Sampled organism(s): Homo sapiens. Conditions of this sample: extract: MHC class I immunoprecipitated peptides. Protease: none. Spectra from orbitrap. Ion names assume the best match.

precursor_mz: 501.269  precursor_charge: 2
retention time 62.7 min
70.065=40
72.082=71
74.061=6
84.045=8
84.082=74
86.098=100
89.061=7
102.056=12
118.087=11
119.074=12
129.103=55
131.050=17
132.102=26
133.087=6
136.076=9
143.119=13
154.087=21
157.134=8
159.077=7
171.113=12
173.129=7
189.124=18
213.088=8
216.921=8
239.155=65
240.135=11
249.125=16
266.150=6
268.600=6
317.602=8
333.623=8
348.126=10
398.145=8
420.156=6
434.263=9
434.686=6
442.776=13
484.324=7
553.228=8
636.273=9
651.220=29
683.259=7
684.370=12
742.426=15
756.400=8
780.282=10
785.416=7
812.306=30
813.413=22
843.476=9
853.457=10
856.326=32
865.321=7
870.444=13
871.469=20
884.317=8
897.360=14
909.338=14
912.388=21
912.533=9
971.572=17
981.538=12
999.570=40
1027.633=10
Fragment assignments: 72.082 [Imm-V], 84.045 [Imm-E-H2O], 86.098 [Imm-L/I], 102.056 [Imm-E], 132.102 [y(1)], 159.077 [a(2)], 171.113 [y(2)-H2O], 189.124 [y(2)], 684.370 [b(6)], 785.416 [a(7)], 813.413 [b(7)]
Ranked matches:
#1 DAIREVEGL, 0.90
Monoisotopic mass: 1000.5189 Da
Matched intensity: 26%
Backbone bonds with an ion: 3 of 8
Taxon: Homo sapiens
Neutral mass: 1000.523 Da